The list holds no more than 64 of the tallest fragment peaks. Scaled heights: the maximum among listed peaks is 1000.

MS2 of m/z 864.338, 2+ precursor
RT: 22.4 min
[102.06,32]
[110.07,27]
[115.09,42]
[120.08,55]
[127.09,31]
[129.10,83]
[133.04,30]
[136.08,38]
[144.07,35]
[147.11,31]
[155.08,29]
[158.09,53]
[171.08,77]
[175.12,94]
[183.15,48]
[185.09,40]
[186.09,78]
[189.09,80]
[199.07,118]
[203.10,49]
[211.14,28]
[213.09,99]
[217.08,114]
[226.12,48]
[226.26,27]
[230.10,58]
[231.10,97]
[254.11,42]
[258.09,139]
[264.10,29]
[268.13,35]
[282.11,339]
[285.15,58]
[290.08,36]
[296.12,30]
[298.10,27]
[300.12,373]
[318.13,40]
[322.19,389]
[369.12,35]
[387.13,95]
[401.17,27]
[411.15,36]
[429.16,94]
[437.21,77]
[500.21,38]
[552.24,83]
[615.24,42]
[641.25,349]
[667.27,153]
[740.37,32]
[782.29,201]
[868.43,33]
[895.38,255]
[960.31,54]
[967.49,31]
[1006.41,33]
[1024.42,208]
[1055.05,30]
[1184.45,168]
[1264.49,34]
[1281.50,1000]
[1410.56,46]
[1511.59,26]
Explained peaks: 175.12 [y1], 322.19 [y2], 437.21 [y3], 552.24 [y4], 667.27 [y5], 782.29 [y6], 895.38 [y7], 1024.42 [y8], 1184.45 [y9], 1281.50 [y10], 641.25 [y10²⁺], 1410.56 [y11], 1511.59 [y12], 217.08 [b2], 318.13 [b3], 158.09 [y1-NH3], 1006.41 [y8-H2O], 199.07 [b2-H2O], 300.12 [b3-H2O], 429.16 [b4-H2O], 189.09 [a2], 185.09 [internal-TT-H2O], 203.10 [internal-TT], 213.09 [internal-TE-H2O], 230.10 [internal-PC[Carbamidomethyl]-CO], 231.10 [internal-TE], 258.09 [internal-PC[Carbamidomethyl]], 290.08 [internal-C[Carbamidomethyl]E], 369.12 [internal-EPC[Carbamidomethyl]-H2O], 387.13 [internal-EPC[Carbamidomethyl]], 500.21 [internal-PC[Carbamidomethyl]EL], 615.24 [internal-PC[Carbamidomethyl]ELD], 102.06 [immonium E], 120.08 [immonium F], 133.04 [immonium C(cam)]
Putative peptide: DTTEPC[Carbamidomethyl]ELDDDDFR
Conf.: 0.99
Modifications: carbamidomethylation on C6
Chemical formula: C69H102N18O32S
Monoisotopic mass: 1726.6628 Da
Explained intensity: 77%
Bond coverage: 12 of 13
Precursor neutral mass: 1726.661 Da
Termini: one end was not made by the enzyme

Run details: Proteins were subjected to digestion with trypsin. Run on Orbitrap Exploris 480.